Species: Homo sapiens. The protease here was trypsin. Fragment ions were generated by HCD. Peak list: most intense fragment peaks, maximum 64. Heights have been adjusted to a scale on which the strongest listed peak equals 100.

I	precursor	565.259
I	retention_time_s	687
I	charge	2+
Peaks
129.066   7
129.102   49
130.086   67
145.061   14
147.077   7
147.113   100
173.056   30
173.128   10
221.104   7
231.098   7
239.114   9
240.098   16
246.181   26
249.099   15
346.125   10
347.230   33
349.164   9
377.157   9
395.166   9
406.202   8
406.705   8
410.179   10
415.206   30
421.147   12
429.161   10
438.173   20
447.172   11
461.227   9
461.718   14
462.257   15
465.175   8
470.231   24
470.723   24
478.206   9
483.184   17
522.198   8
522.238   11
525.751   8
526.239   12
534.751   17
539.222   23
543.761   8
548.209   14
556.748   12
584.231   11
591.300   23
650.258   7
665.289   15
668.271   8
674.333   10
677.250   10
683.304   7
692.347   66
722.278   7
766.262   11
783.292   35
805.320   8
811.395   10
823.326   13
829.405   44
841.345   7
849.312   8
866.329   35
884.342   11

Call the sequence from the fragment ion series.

Neutral mass 1128.503 Da (precursor m/z 565.259, 2+).

y series, reading in from the C-terminus, initial value water plus a proton (19.018):
y1 147.113: +128.095 = K
y2 246.181: +99.068 = V
y3 347.230: +101.049 = T
y4 462.257: +115.027 = D
y5 591.300: +129.043 = E
y6 692.347: +101.047 = T
y7 829.405: +137.058 = H
Mass difference, last y ion to MH+: 300.11 = a gap that could be H + Y, or N + W

b series, read from the N-terminus, beginning at a proton (1.007):
b 173.056: +172.049 = a gap that could be D + G
b 438.173: +265.117 = a gap that could be H + Q
b 539.222: +101.049 = T
b 668.271: +129.049 = E
b 783.292: +115.021 = D
b 884.342: +101.050 = T
Whole peptide (MH+, less water) minus the last b ion: 227.16 = a gap that could be A + R, or K + V

Across the two ladders, b 173.056 to the complement of y 829.405: 128.06 = Q

Partial sequence: <172.049>QHTEDTVK.

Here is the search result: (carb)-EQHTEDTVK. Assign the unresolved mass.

172.049 Da is (carb)-E, whose residues add up to 172.048.
The peptide's calculated mass is 1128.505 Da.

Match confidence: very high, 99%
Fragment matches: 129.102 y1-H2O+; 130.086 y1-NH3+; 145.061 a1+; 147.113 y1+; 173.056 b1+; 221.104 HT-H2O internal; 231.098 TE internal; 239.114 HT internal; 246.181 y2+; 346.125 TED internal; 347.230 y3+; 406.202 y7-H2O++; 410.179 a3+; 415.206 y7++; 421.147 b3-NH3+; 438.173 b3+; 447.172 TEDT internal; 462.257 y4+; 470.231 y8-H2O++; 470.723 y8-NH3++; 483.184 HTED internal; 522.198 b4-NH3+; 539.222 b4+; 556.748 p-NH3++; 591.300 y5+; 650.258 b5-H2O+; 668.271 b5+; 674.333 y6-H2O+; 692.347 y6+; 766.262 b6-NH3+; 783.292 b6+; 811.395 y7-H2O+; 829.405 y7+; 866.329 b7-H2O+; 884.342 b7+